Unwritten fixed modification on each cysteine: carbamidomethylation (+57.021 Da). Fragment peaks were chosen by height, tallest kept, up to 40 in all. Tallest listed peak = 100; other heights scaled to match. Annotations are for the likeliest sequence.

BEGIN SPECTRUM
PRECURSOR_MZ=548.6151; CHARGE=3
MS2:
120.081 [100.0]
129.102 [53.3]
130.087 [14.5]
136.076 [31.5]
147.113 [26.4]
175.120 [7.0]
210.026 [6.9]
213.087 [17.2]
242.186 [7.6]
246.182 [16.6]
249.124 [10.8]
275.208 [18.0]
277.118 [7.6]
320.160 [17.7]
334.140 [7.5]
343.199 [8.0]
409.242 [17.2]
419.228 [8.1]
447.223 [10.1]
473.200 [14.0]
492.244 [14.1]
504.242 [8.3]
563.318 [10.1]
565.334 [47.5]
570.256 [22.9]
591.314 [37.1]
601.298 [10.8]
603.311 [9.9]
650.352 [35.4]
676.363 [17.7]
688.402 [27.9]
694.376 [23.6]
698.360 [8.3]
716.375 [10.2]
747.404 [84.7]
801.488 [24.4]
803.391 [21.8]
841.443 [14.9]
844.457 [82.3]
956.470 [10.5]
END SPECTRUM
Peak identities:
mz,ion
120.081,imm F
129.102,y1-H2O
130.087,y1-NH3
136.076,imm Y
147.113,y1
213.087,int(PD)
246.182,y2
249.124,b2
277.118,int(FE)
320.160,int(GVY)
334.140,int(FEG)
343.199,int(KDV)
409.242,y3
419.228,int(GVYV)
492.244,b4
563.318,a5
565.334,y5
591.314,b5
676.363,y6-H2O
694.376,y6
698.360,y12^2
803.391,b7
841.443,y7
956.470,y8
Hits:
1. FTKDVPDFEGVYVK	99%
Modified residues: none
Formula: C78H114N16O23
Calculated monoisotopic mass: 1642.8243 Da
Bonds covered: 10 of 13
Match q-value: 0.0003
Precursor neutral mass: 1642.823 Da

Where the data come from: Species listed for the study: Chlamydomonas reinhardtii and Saccharomyces cerevisiae. Sample conditions: material: cell lysate; medium: full medium with 2% glucose; extract: GFP-Trap co-immunoprecipitation, on-bead tryptic digest. Cleaved with trypsin. The spectra were recorded on Q Exactive HF. The software merged each recognised isotope cluster into one peak at charge 1.